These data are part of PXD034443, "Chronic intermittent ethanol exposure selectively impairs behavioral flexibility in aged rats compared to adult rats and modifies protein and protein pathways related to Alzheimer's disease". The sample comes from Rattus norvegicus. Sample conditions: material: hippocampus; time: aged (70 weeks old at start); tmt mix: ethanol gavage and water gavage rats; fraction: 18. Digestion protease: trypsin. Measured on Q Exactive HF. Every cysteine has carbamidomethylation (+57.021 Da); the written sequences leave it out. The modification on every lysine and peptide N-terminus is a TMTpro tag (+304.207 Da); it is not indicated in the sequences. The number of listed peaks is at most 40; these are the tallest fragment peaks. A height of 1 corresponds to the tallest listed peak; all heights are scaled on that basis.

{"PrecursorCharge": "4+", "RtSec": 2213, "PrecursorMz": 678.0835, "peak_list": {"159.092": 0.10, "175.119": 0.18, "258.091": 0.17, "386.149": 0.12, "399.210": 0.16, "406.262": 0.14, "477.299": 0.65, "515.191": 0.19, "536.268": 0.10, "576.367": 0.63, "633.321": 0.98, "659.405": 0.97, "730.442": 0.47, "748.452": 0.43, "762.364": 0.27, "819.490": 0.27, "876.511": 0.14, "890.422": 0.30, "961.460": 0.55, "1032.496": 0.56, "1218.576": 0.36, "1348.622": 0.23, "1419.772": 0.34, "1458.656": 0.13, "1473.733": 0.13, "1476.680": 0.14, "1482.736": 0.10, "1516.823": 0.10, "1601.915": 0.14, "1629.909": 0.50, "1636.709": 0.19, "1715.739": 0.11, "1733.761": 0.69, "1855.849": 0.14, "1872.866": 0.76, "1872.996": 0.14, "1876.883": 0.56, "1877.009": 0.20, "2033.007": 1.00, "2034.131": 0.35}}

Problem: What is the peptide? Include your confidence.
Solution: TAVTAAGTPCQEWAAQEPHSHR
Reliability: very strong, 99%
Runners-up: nothing close

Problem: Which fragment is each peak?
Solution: 159.09: W immonium, 175.12: y1+, 258.09: internal PC, 386.15: internal PCQ, 399.21: y3+, 406.26: b1+, 477.30: b2+, 515.19: internal PCQE, 536.27: y4+, 576.37: b3+, 633.32: y5+, 659.41: b4-H2O+, 730.44: b5-H2O+, 748.45: b5+, 762.36: y6+, 819.49: b6+, 876.51: b7+, 890.42: y7+, 961.46: y8+, 1032.50: y9+, 1218.58: y10+, 1458.66: y12-NH3+, 1473.73: b12-H2O+, 1715.74: y14-NH3+

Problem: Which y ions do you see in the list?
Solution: y1, y3, y4, y5, y6, y7, y8, y9 and y10.